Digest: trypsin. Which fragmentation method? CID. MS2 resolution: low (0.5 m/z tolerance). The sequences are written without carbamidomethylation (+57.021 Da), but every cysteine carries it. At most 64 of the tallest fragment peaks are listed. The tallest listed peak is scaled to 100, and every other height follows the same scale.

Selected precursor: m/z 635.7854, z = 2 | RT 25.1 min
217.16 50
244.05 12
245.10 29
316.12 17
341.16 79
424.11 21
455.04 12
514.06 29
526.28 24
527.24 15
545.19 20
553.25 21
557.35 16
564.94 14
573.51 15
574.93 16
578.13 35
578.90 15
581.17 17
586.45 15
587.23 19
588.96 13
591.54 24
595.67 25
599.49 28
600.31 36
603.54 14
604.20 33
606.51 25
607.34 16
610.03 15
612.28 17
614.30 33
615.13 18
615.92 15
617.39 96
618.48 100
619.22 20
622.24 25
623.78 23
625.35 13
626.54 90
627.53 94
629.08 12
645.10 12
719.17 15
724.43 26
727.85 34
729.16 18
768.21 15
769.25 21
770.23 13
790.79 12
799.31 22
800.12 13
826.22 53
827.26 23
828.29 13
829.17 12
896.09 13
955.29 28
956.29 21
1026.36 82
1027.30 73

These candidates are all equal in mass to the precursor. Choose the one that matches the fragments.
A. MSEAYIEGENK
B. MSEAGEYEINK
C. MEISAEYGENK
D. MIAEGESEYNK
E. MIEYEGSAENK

Best fit: D
Matched b and y ions: 1 for A, 2 for B, 1 for C, 9 for D and 3 for E.

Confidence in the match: 0.99
Ions assigned:
217.16  a2+
244.05  y2-NH3+
245.10  b2+
316.12  b3+
424.11  y3+
553.25  y4+
622.24  y5-H2O+
626.54  precursor-H2O++
627.53  precursor-NH3++
769.25  y6+
770.23  y6+ M+1
826.22  y7+
827.26  y7+ M+1
955.29  y8+
956.29  y8+ M+1
1026.36  y9+